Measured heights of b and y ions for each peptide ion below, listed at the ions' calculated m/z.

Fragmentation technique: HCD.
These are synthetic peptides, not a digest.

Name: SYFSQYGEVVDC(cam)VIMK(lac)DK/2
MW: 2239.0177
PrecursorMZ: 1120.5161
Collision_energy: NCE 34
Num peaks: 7
147.11 43 y(1)
251.10 84 b(2)
262.14 29 y(2)
398.17 35 b(3)
462.26 59 y(3)
593.30 100 y(4)
706.38 58 y(5)

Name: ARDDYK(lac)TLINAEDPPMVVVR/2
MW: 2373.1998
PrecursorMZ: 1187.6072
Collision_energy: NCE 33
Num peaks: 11
175.12 8 y(1)
343.17 2 b(3)
458.20 8 b(4)
797.47 100 y(7)
821.38 1 b(6)
912.50 1 y(8)
1148.59 1 b(9)
1226.62 1 y(11)
1462.72 3 b(12)
1577.74 64 b(13)
1917.02 2 y(16)

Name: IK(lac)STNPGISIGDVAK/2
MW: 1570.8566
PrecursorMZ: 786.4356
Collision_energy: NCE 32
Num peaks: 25
147.11 10 y(1)
218.15 13 y(2)
314.21 84 b(2)
317.22 8 y(3)
401.24 23 b(3)
432.25 8 y(4)
478.77 4 y(10) 2+
489.27 23 y(5)
502.29 3 b(4)
535.80 2 y(11) 2+
602.35 9 y(6)
616.33 19 b(5)
689.38 38 y(7)
802.47 6 y(8)
859.49 7 y(9)
883.49 1 b(8)
956.54 100 y(10)
970.52 1 b(9)
1070.58 19 y(11)
1083.60 1 b(10)
1171.63 13 y(12)
1255.65 1 b(12)
1258.66 60 y(13)
1425.76 1 b(14)
1458.78 1 y(14)

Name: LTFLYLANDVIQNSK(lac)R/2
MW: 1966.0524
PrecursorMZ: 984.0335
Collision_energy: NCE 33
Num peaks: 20
175.12 16 y(1)
215.14 12 b(2)
362.21 36 b(3)
375.24 6 y(2)
462.27 11 y(3)
475.29 13 b(4)
576.31 17 y(4)
638.35 10 b(5)
704.37 29 y(5)
751.44 3 b(6)
817.45 31 y(6)
916.52 35 y(7)
1031.55 22 y(8)
1051.55 2 b(9)
1145.59 66 y(9)
1216.63 100 y(10)
1329.71 70 y(11)
1492.78 46 y(12)
1605.86 9 y(13)
1752.93 2 y(14)